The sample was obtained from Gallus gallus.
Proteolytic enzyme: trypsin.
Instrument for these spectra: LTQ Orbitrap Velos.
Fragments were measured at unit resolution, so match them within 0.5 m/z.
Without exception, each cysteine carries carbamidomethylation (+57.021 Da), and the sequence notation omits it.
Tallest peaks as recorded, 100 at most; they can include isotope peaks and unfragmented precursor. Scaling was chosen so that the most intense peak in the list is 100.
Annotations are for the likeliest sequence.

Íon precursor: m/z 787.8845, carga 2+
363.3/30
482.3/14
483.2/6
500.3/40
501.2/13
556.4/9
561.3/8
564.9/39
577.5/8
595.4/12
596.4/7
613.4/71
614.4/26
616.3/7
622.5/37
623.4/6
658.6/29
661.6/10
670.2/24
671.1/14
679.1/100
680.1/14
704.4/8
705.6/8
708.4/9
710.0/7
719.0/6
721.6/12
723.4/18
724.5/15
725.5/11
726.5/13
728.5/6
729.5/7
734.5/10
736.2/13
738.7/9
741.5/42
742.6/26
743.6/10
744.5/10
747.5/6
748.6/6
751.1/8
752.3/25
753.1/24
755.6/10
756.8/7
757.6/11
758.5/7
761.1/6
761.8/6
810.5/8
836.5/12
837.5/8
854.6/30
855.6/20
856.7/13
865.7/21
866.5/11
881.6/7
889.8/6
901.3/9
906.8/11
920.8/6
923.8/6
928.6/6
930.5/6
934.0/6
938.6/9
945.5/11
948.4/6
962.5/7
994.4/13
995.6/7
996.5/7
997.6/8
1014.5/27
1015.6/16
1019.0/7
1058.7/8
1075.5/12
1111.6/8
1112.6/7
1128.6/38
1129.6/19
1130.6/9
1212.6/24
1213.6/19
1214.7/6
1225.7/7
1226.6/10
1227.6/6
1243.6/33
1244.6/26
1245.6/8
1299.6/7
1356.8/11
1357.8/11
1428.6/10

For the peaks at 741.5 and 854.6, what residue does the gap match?
With a residue mass of 113.1, leucine or isoleucine (L/I) matches the gap of 113.1.

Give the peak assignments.
363.3,y3
482.3,y4-H2O
500.3,y4
501.2,y4 iso1
561.3,b5
564.9,y9(2+)
595.4,y5-H2O
613.4,y5
614.4,y5 iso1
622.5,y10(2+)
679.1,y11(2+)
704.4,b6-NH3
723.4,y6-H2O
741.5,y6
742.6,y6 iso1
836.5,y7-H2O
854.6,y7
855.6,y7 iso1
945.5,b8-NH3
962.5,b8
996.5,y8-H2O
1014.5,y8
1015.6,y8 iso1
1075.5,b9
1111.6,y9-NH3
1112.6,y9-NH3 iso1
1128.6,y9
1129.6,y9 iso1
1212.6,b10
1213.6,b10 iso1
1225.7,y10-H2O
1226.6,y10-NH3
1227.6,y10-NH3 iso1
1243.6,y10
1244.6,y10 iso1
1299.6,b11
1356.8,y11
1357.8,y11 iso1
1428.6,b12

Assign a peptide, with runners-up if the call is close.
AFLDNCLQLHSEK
Estimated confidence: firm, 99%

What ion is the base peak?
The peak at m/z 679.1 comes from y11(2+), that is, the last 11 residues (LDNCLQLHSEK), charge 2+.